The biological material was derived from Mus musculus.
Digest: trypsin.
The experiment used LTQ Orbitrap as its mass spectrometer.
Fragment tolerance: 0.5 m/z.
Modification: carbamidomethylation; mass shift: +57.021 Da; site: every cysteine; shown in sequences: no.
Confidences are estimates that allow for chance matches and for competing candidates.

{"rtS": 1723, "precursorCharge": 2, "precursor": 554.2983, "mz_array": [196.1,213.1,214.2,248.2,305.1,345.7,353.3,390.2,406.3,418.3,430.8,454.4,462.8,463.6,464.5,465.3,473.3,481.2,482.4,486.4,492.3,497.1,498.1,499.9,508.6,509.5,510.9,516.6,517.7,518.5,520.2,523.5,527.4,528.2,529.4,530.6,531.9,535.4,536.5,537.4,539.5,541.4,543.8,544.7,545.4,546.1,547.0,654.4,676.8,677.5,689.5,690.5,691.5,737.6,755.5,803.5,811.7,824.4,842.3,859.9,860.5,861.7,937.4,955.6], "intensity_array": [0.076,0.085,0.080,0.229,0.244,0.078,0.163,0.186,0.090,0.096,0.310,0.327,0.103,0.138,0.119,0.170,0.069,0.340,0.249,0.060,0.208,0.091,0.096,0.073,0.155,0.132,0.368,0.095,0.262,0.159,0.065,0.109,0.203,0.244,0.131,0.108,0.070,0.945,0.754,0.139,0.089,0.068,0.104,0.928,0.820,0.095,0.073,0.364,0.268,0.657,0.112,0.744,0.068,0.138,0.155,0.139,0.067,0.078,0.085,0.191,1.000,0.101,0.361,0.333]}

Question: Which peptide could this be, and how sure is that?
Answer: SCGLHVTSIK[+6.0201] [0.99]

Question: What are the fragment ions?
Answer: 248.2 b2, 305.1 b3, 345.7 y6²⁺, 353.3 y3, 390.2 a4, 418.3 b4, 430.8 y8²⁺, 454.4 y4, 510.9 y9²⁺, 545.4 precursor-H2O²⁺, 654.4 b6, 690.5 y6, 691.5 y6 isotope, 755.5 b7, 803.5 y7, 824.4 b8-H2O, 842.3 b8, 860.5 y8, 861.7 y8 isotope, 955.6 b9

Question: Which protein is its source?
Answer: CTP synthase 1 (Ctps1, P70698), residues 29 to 38.

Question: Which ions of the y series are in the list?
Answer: y3, y4, y6, y7, y8 and y9.

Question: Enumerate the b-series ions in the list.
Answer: b2, b3, b4, b6, b7, b8 and b9.

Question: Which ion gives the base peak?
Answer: That peak, m/z 860.5, is y8: the last 8 residues (GLHVTSIK), charge 1+.